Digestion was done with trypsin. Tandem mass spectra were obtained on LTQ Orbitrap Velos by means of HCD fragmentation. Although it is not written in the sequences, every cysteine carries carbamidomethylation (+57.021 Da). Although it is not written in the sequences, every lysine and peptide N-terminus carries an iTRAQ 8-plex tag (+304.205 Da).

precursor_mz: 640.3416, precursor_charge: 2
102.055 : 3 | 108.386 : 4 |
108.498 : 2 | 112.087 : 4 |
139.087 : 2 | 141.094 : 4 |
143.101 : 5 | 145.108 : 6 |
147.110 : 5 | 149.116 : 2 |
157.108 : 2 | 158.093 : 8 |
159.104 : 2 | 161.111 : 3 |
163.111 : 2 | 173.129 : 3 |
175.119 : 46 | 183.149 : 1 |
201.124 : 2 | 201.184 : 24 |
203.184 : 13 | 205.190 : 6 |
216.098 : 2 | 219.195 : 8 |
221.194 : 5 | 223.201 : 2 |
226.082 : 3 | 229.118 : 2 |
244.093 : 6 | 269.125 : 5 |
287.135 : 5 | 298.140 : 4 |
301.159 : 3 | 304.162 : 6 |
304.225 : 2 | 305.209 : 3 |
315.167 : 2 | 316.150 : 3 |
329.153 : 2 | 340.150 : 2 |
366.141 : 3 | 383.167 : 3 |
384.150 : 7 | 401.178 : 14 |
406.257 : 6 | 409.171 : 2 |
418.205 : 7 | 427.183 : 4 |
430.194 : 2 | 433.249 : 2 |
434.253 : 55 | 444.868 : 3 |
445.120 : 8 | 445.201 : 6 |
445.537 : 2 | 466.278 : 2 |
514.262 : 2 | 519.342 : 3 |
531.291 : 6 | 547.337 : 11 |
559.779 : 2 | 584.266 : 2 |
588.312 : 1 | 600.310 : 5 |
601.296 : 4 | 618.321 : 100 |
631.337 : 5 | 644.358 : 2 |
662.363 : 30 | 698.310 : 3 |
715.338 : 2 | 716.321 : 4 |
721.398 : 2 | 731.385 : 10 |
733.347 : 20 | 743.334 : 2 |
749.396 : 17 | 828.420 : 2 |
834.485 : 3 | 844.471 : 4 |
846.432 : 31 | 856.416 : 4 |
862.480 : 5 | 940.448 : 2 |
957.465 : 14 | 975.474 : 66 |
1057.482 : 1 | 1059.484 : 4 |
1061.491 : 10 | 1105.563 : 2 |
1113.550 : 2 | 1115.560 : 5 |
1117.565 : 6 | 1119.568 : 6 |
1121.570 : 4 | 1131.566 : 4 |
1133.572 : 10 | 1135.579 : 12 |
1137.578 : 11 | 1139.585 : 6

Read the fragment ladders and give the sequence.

Precursor (2+) at m/z 640.3416: neutral mass 1278.669 Da.

Take water plus a proton (19.018) as the start and read the y series from the C-terminus:
y1 175.119: +156.101 = R
y2 304.162: +129.043 = E
y3 418.205: +114.043 = N
y4 531.291: +113.086 = L/I
y5 618.321: +87.030 = S
y6 733.347: +115.026 = D
y7 846.432: +113.085 = L/I
Mass difference, last y ion to MH+: 433.24 = E with the terminal +304.21

b series from the N-terminal end, starting value H+ (1.007):
b1 434.253: +433.246 = E with the terminal +304.21
b2 547.337: +113.084 = L/I
b3 662.363: +115.026 = D
b4 749.396: +87.033 = S
b5 862.480: +113.084 = L/I
b7 1105.563: +243.083 = maybe D + Q, or E + N, or G + W; order not shown
From the last b ion to the whole peptide (MH+ - H2O): 156.10 = R

The peptide in the match is EIDSLNER, at 1278.672 Da by calculation. These steps cannot tell L from I.

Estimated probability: 0.99
What each peak is: 175.119 = y1 +R | 304.162 = y2 +E | 418.205 = y3 +N | 531.291 = y4 +L | 618.321 = y5 +S | 733.347 = y6 +D | 846.432 = y7 +I | 434.253 = b1 +E | 547.337 = b2 +I | 662.363 = b3 +D | 749.396 = b4 +S | 862.480 = b5 +L | 1105.563 = b7 +NE | 157.108 = y1-H2O | 158.093 = y1-NH3 | 287.135 = y2-NH3 | 401.178 = y3-NH3 | 514.262 = y4-NH3 | 600.310 = y5-H2O | 601.296 = y5-NH3 | 715.338 = y6-H2O | 716.321 = y6-NH3 | 828.420 = y7-H2O | 644.358 = b3-H2O | 731.385 = b4-H2O | 844.471 = b5-H2O | 406.257 = a1 | 519.342 = a2 | 721.398 = a4 | 834.485 = a5 | 631.337 = parent-H2O^2 | 173.129 = SL-CO internal | 201.124 = SL internal | 216.098 = NE-CO internal | 226.082 = NE-H2O internal | 229.118 = ID internal | 244.093 = NE internal | 298.140 = IDS-H2O internal | 315.167 = SLN internal | 316.150 = IDS internal | 430.194 = DSLN internal | 102.055 = immonium E | 112.087 = immonium R-NH3 | 305.209 = whole tag